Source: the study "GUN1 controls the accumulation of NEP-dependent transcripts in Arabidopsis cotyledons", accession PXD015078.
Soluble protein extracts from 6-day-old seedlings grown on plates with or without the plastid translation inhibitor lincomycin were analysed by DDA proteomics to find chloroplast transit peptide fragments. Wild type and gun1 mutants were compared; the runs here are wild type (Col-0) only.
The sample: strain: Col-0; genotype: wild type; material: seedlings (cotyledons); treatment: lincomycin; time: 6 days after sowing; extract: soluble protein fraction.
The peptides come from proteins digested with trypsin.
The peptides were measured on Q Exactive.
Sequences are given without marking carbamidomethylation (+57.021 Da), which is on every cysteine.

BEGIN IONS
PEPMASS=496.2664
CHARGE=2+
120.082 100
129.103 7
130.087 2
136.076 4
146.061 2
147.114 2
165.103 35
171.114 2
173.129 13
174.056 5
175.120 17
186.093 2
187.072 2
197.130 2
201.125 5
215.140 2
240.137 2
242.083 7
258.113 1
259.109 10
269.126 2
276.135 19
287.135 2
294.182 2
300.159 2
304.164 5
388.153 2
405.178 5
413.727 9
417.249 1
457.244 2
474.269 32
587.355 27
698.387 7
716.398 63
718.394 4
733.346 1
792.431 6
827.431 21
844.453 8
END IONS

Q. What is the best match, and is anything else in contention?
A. FQEIGLER [0.99]

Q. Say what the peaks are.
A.
175.120  y1
304.164  y2
417.249  y3
474.269  y4
587.355  y5
294.182  y5(2+)
716.398  y6
844.453  y7
276.135  b2
405.178  b3
287.135  y2-NH3
457.244  y4-NH3
698.387  y6-H2O
827.431  y7-NH3
413.727  y7-H2O(2+)
259.109  b2-NH3
388.153  b3-NH3
171.114  int IG
300.159  int EIG
120.082  imm F